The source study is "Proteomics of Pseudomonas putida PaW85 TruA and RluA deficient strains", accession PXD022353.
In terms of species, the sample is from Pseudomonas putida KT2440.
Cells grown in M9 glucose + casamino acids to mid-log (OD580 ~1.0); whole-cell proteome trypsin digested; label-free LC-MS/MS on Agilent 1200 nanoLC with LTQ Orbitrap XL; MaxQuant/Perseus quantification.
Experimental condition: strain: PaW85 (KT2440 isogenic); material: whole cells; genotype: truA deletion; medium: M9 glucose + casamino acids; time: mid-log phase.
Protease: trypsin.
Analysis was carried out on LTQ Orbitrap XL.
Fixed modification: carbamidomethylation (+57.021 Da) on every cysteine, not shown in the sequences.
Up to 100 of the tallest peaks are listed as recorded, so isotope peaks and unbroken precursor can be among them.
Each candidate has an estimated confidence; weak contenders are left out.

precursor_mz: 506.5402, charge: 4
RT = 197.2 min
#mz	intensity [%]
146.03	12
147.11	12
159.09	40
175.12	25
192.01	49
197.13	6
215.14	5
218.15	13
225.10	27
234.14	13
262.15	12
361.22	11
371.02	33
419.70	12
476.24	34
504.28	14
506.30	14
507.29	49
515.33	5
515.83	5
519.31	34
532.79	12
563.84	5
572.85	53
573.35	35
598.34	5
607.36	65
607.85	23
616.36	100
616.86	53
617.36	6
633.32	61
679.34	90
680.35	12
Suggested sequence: HSVLLRPLLDSLCSTLAK, fairly high
Mods: only the fixed ones
Error: +1.0 ppm
Intensity explained: 58%
From protein: histidine kinase (phoQ, Q88NM0)
Residues: 305-322
Organism: Pseudomonas putida
What each peak is: 147.11 = y1, 218.15 = y2, 519.31 = y5, 679.34 = y6, 225.10 = b2, 515.33 = b9(2+), 572.85 = b10(2+), 616.36 = b11(2+), 563.84 = b10-18(2+), 607.36 = b11-18(2+), 197.13 = TL-18 internal, 215.14 = TL internal, 515.83 = b9(2+)+i, 573.35 = b10(2+)+i, 607.85 = b11-18(2+)+i, 616.86 = b11(2+)+i, 617.36 = b11(2+)+2i, 680.35 = y6+i